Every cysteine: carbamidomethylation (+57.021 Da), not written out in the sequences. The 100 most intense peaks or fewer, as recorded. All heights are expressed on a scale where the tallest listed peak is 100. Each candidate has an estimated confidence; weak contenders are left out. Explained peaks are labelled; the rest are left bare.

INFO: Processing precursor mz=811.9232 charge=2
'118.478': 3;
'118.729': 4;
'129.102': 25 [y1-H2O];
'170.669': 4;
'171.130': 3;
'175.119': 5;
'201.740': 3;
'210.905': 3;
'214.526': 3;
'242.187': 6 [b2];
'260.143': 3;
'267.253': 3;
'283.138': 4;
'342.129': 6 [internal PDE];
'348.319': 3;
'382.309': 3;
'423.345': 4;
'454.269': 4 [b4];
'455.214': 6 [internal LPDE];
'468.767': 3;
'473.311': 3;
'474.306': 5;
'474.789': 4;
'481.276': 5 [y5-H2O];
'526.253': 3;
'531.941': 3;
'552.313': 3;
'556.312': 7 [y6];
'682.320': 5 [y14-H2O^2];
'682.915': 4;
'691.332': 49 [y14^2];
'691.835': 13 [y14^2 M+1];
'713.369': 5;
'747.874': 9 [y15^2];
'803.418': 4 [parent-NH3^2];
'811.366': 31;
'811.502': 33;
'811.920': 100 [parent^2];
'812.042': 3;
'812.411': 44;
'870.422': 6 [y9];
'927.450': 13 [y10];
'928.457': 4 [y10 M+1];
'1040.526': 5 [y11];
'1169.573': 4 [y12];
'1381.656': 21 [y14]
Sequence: KLPDELGGQEGPTGPK (confidence 0.90)
Chemical formula: C70H115N19O25
Theoretical neutral mass: 1621.8312 Da
Precursor error: +0.4 ppm
Intensity explained: 60%
Precursor neutral mass: 1621.832 Da
Order taken from the database: P3-D4, G8-E10, G11-K16

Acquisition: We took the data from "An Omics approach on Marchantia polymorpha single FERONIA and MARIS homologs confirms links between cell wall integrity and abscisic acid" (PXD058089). The biological source of the sample is Marchantia polymorpha. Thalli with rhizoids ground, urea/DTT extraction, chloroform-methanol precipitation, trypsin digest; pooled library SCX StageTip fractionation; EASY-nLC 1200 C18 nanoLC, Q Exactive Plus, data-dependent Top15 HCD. Sample details: run type: fraction series; material: thallus with rhizoids; pooled conditions: Tak-1, Tak-2, Mpfer-1, Mpmri-1; extract: strong cation exchange fractionation; fraction: SCX fraction 7. The digestion used trypsin. The fragmentation method was HCD, and the measurements were made on Q Exactive Plus.